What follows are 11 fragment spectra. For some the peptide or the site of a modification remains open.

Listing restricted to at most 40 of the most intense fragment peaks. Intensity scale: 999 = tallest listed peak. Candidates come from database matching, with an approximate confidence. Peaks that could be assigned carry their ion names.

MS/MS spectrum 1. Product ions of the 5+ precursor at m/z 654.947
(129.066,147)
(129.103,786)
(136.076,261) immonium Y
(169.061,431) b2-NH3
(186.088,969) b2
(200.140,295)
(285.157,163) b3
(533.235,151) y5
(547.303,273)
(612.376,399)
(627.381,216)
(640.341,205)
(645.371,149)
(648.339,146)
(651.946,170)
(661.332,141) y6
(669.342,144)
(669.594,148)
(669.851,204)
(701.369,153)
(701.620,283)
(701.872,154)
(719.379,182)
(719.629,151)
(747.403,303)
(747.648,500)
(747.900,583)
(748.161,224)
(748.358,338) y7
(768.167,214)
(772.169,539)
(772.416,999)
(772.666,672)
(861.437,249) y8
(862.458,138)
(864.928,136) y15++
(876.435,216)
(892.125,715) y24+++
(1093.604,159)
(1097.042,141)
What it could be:
  GQVLAKPGSIKPHTQFESEVYILSKDEGGR - 0.90
Share of listed intensity explained: 29% | Stretches of unproven order: G1-Q2, L4-K6, P7-Q15, F16-I22, D26-R30

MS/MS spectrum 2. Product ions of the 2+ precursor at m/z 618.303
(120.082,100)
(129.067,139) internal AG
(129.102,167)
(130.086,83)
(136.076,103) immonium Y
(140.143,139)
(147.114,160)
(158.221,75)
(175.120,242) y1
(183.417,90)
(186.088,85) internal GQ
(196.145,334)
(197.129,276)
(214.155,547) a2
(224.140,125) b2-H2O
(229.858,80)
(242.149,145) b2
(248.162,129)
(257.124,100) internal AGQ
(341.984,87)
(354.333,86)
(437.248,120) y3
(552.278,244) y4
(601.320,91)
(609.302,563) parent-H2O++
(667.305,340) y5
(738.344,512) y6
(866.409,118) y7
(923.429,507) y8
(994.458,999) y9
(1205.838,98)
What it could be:
  QIAGQADDYVR - 0.99
Share of listed intensity explained: 71% | Stretches of unproven order: Q1-I2, Y9-V10

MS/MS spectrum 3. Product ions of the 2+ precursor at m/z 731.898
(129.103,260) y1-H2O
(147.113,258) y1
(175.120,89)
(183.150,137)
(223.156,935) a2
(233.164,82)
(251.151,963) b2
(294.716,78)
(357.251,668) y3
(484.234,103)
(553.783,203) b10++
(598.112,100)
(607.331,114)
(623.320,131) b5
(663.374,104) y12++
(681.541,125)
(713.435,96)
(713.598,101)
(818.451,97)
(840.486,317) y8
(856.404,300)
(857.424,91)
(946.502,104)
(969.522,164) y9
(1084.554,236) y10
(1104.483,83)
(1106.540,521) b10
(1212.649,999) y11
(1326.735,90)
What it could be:
  HIKDEPASLDPIK - 0.99
Share of listed intensity explained: 76% | Stretches of unproven order: P6-D10, P11-I12

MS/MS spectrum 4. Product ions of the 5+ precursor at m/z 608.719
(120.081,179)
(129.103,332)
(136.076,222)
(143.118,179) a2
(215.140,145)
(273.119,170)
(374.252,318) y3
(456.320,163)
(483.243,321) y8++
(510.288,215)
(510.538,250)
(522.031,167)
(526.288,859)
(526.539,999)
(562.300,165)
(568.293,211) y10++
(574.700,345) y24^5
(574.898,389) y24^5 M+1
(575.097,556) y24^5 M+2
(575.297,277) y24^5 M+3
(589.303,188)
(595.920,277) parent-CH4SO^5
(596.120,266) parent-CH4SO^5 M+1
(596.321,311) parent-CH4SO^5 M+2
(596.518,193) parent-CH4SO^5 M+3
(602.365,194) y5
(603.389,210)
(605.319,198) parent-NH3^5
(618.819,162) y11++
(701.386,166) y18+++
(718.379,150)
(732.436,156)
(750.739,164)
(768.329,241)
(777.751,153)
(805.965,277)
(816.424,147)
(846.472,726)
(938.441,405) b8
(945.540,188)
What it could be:
  VAHEC[+57.0215]ILDIRPLKEETGISEM[+15.9949]DIAKR - 0.60

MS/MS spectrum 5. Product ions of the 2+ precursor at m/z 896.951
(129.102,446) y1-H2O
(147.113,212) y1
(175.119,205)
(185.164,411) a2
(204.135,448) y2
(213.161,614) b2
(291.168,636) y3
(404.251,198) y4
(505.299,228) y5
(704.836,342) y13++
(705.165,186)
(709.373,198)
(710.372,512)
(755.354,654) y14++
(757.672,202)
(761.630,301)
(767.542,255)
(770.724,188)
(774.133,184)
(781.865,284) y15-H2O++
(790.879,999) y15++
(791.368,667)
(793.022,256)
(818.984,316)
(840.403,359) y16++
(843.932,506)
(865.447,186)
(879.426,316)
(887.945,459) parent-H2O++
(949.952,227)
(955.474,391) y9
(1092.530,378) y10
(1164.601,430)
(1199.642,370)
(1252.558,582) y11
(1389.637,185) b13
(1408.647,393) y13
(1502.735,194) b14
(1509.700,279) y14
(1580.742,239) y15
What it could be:
  IVATGVC[+57.0215]HTDAYTLSGK - 0.99
Share of listed intensity explained: 62% | Stretches of unproven order: G5-V6, T9-Y12

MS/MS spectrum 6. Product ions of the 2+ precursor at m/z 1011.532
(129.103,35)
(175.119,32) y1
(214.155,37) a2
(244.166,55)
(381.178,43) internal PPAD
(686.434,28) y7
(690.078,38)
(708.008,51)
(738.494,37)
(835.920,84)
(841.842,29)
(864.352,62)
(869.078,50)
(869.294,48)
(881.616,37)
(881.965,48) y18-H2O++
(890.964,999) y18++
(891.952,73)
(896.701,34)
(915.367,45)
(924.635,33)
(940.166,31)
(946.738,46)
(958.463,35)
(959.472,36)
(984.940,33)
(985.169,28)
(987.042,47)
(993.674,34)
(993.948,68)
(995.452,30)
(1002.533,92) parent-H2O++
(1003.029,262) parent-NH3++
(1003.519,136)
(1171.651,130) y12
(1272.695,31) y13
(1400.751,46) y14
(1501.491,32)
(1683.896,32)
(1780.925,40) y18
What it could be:
  QLPPADQTPASTEGGGVLKR - 0.90
Share of listed intensity explained: 58% | Stretches of unproven order: Q1-L2, P3-D6, P9-E13, G14-K19

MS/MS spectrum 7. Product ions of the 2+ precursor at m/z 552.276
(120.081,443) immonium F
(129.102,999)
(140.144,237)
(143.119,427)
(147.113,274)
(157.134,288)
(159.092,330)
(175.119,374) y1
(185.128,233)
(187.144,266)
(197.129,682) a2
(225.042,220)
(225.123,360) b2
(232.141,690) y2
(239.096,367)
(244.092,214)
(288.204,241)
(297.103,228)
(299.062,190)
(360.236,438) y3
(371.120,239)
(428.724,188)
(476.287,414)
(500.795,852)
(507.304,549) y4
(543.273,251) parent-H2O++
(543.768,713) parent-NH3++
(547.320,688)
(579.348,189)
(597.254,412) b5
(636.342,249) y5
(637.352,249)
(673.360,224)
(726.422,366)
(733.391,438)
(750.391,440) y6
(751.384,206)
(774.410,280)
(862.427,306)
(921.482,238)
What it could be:
  [-17.0265]-QLENEFKGR - 0.99
Share of listed intensity explained: 37% | Stretches of unproven order: Q1-L2

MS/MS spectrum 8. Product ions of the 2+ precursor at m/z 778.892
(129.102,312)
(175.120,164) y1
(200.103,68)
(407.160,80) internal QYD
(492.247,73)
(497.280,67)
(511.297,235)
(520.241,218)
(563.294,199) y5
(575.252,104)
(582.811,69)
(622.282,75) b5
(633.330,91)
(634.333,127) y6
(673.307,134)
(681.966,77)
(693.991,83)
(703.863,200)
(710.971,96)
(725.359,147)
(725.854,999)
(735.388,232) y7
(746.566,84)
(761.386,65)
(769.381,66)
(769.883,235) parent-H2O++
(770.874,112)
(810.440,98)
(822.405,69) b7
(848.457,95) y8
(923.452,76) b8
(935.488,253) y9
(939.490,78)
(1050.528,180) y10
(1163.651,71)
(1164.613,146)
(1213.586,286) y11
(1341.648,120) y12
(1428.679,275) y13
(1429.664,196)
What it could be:
  KSQYDSITAGPAYR - 0.99
Share of listed intensity explained: 39% | Stretches of unproven order: G10-Y13

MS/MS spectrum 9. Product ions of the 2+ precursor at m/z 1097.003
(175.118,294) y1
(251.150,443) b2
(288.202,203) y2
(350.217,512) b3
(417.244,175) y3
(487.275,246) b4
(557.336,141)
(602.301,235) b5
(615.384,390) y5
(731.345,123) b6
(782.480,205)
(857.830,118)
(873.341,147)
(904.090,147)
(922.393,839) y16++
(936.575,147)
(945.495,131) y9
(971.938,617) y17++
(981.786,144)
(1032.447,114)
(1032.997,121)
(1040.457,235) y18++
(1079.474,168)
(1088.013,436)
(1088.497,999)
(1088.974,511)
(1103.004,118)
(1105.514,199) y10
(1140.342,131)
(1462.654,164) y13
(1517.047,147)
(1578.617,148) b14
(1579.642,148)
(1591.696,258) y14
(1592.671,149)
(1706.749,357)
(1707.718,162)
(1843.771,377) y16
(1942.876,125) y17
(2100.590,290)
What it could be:
  LHVHDENNEC[+57.0215]GTGDVVEIR - 0.99
Share of listed intensity explained: 54% | Stretches of unproven order: N7-E9, G11-D14

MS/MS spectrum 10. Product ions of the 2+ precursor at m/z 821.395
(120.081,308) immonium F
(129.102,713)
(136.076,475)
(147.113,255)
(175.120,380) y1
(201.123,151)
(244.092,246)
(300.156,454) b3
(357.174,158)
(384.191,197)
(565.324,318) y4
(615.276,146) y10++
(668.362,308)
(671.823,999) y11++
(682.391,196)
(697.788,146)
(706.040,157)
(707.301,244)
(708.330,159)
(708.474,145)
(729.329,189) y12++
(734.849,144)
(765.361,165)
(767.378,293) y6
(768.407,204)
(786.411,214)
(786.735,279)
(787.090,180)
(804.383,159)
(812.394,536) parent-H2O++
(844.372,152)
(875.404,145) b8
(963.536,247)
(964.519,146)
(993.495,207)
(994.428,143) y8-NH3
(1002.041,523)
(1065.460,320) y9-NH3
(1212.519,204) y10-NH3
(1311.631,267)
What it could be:
  IADLFAEDSDRFSR - 0.90
Share of listed intensity explained: 41% | Stretches of unproven order: I1-A2, F5-D8, S9-D10, R11-S13

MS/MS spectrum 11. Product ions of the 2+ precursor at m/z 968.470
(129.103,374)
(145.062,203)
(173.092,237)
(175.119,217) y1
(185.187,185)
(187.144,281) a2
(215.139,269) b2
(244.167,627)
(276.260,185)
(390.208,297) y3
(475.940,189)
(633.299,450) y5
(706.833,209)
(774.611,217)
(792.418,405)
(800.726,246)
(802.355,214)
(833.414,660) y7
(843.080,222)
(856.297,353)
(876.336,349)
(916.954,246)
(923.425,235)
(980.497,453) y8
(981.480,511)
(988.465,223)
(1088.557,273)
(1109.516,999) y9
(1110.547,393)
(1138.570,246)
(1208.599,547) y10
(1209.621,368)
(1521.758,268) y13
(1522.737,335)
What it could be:
  TLAEGQQVEFSIQDSQR - 0.99
Share of listed intensity explained: 39% | Stretches of unproven order: T1-L2, A3-E4, G5-Q7, S11-I12, Q13-D14, S15-Q16

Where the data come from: Digestion enzyme: trypsin. Recorded with HCD fragmentation (instrument: LTQ Orbitrap Elite).